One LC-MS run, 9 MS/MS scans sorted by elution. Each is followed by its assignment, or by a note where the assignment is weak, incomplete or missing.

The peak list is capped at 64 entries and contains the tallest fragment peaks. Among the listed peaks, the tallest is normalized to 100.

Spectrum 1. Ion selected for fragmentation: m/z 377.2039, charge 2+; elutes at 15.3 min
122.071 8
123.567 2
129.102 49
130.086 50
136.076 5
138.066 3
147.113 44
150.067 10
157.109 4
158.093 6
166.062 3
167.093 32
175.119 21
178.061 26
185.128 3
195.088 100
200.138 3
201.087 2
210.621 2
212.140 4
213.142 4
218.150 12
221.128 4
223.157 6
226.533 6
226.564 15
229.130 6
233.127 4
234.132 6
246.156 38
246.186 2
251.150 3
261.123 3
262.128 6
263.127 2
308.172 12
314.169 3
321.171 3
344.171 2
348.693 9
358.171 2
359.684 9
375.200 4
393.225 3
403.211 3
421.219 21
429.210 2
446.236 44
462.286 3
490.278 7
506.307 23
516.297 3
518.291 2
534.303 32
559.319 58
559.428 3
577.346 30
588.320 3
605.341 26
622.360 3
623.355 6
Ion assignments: nothing assigned
Peptide: unknown

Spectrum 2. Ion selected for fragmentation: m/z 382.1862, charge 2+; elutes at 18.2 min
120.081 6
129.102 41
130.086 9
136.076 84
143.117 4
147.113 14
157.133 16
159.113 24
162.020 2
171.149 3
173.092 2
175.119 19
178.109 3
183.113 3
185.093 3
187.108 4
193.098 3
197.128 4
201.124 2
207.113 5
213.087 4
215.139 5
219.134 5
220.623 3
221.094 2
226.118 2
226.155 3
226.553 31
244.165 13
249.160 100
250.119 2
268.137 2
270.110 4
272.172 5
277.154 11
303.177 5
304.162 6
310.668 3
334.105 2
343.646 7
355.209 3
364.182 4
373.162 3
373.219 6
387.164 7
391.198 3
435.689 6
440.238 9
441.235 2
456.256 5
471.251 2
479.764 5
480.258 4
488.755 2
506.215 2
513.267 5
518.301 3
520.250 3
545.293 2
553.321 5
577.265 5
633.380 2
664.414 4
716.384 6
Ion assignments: 147.113 is y1, 244.165 is y2, 577.265 is y5, 187.108 is b2, 129.102 is y1-H2O, 130.086 is y1-NH3, 226.155 is y2-H2O, 513.267 is y5-CH4SO, 159.113 is a2
Peptide: SVM[Oxidation]GEPK
Confidence in the match: 0.25
Alternative assignments: none close

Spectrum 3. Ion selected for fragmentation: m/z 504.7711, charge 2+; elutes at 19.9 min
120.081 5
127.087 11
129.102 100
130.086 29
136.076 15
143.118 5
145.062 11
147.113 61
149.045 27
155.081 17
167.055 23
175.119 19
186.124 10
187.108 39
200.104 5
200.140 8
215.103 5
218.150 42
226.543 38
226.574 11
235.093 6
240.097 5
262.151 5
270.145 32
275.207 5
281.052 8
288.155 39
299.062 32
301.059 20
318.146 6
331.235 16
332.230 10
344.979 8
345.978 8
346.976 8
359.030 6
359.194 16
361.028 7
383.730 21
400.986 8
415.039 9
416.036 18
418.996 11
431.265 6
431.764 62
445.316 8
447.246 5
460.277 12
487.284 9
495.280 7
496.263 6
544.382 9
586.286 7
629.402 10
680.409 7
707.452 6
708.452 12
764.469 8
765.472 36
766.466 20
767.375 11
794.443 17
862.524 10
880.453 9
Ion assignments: 147.113 is y1, 331.235 is y3, 460.277 is y4, 359.194 is y6++, 880.453 is y7, 129.102 is y1-H2O, 130.086 is y1-NH3, 496.263 is parent-NH3++, 136.076 is immonium Y
Peptide: KYQEEAIK
Confidence in the match: 0.75
Alternative assignments: none close
Probable co-eluting peptide: SGPGYVIGKK [z=2] - 145.062 is b2, 275.207 is y2, 332.230 is y3, 445.316 is y4, 544.382 is y5, 707.452 is y6, 764.469 is y7

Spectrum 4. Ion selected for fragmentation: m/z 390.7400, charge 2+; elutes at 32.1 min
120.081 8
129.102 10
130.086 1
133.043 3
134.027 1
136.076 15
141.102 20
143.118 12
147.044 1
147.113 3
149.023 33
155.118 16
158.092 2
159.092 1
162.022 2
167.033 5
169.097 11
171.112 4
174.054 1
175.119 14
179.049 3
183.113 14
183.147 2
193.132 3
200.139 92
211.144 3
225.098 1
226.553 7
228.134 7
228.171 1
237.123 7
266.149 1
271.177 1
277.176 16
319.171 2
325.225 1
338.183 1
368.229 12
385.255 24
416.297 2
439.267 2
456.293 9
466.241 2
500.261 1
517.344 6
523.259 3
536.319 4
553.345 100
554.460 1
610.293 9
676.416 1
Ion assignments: 175.119 is y1, 385.255 is y3, 456.293 is y4, 553.345 is y5, 277.176 is y5++, 228.134 is b2, 158.092 is y1-NH3, 271.177 is y2-NH3, 368.229 is y3-NH3, 439.267 is y4-NH3, 536.319 is y5-NH3, 200.139 is a2, 141.102 is PA-CO internal, 169.097 is PA internal, 211.144 is IP internal, 266.149 is PAP internal
Peptide: NIPAPIR
Confidence in the match: 0.55
Alternative assignments: none close

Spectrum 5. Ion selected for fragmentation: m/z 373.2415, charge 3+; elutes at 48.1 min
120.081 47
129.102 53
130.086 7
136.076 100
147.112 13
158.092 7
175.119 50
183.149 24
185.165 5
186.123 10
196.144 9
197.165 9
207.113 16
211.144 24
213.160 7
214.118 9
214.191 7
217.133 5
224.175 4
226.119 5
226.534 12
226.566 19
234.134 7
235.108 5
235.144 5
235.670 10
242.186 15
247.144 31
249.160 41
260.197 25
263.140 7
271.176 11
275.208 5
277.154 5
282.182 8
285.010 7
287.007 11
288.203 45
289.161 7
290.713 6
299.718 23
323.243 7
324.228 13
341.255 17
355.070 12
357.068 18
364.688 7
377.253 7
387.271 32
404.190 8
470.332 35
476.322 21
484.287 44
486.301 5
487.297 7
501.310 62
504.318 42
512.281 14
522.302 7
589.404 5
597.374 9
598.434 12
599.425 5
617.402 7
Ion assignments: nothing assigned
Peptide: none found

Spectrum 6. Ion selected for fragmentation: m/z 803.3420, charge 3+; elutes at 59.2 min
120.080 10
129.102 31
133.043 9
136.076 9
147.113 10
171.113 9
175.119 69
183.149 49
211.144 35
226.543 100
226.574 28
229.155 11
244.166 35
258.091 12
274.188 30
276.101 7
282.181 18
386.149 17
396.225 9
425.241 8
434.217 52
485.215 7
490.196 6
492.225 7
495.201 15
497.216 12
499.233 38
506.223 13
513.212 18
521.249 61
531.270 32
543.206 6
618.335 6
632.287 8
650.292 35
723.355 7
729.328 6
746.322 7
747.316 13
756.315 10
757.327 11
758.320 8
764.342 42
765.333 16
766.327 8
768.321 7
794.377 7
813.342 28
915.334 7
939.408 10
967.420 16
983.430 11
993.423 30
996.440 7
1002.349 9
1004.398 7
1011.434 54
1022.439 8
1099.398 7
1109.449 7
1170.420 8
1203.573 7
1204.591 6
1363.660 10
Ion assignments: nothing assigned
Peptide: no peptide assigned

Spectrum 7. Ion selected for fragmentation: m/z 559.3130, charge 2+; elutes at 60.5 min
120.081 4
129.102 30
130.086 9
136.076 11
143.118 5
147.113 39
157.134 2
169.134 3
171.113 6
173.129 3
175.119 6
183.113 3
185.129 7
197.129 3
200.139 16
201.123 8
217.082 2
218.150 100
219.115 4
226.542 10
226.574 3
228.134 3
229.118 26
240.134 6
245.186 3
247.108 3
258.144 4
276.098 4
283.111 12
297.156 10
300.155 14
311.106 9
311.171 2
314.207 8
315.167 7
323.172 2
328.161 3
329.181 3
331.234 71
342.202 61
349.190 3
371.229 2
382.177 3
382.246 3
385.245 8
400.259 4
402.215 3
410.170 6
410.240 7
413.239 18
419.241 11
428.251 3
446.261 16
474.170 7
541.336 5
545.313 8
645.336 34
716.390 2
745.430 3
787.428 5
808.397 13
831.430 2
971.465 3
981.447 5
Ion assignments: nothing assigned
Peptide: none found
Seems to contain ions of: IKEIM[Oxidation]EAVSIPVMAK [z=3] - 147.113 is y1, 218.150 is y2, 349.190 is y3, 371.229 is b3, 545.313 is y5, 745.430 is y7, 831.430 is b7

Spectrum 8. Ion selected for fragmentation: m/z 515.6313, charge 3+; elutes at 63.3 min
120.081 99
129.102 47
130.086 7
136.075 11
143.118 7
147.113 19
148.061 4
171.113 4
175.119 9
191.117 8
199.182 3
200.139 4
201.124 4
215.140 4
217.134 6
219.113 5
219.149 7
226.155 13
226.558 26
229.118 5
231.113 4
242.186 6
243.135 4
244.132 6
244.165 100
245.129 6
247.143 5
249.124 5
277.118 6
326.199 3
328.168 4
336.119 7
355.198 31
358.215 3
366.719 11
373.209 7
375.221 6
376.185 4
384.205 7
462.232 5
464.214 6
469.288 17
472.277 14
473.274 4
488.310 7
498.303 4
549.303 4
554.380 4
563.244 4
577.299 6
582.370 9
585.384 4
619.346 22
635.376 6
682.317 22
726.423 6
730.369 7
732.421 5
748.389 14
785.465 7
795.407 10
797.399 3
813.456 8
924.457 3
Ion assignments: nothing assigned
Peptide: none found
Seems to contain ions of: FAKDYGLEFVEPK [z=3] - 147.113 is y1, 219.113 is b2, 244.165 is y2, 373.209 is y3, 462.232 is b4, 472.277 is y4, 619.346 is y5, 682.317 is b6, 748.389 is y6, 795.407 is b7

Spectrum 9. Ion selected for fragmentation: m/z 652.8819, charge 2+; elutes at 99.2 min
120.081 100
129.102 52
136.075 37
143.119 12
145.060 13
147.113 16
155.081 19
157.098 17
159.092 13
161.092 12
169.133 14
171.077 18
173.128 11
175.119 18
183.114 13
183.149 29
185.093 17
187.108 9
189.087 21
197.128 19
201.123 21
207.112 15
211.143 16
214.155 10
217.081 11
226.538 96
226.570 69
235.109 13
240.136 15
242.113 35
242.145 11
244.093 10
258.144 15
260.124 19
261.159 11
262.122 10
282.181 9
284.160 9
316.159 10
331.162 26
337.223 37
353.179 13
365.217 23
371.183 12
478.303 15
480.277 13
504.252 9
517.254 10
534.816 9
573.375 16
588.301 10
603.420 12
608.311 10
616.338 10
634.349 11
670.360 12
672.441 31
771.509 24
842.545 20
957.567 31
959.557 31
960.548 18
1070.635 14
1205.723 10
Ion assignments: 175.119 is y1, 573.375 is y5, 672.441 is y6, 771.509 is y7, 842.545 is y8, 957.567 is y9, 235.109 is b2, 207.112 is a2, 120.081 is immonium F
Peptide: FSIDAVVTALIR
Confidence in the match: 0.95
Alternative assignments: none close

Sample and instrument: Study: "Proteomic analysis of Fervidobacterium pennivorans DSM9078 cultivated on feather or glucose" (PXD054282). Sample species: Fervidobacterium pennivorans DSM 9078. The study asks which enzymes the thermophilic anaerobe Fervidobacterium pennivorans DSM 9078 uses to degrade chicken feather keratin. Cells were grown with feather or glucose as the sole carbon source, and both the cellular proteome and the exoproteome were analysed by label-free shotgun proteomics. Sample details: strain: DSM 9078; genome: CP003260. Enzyme used for proteolysis: trypsin. Spectrometer: Orbitrap Exploris 480.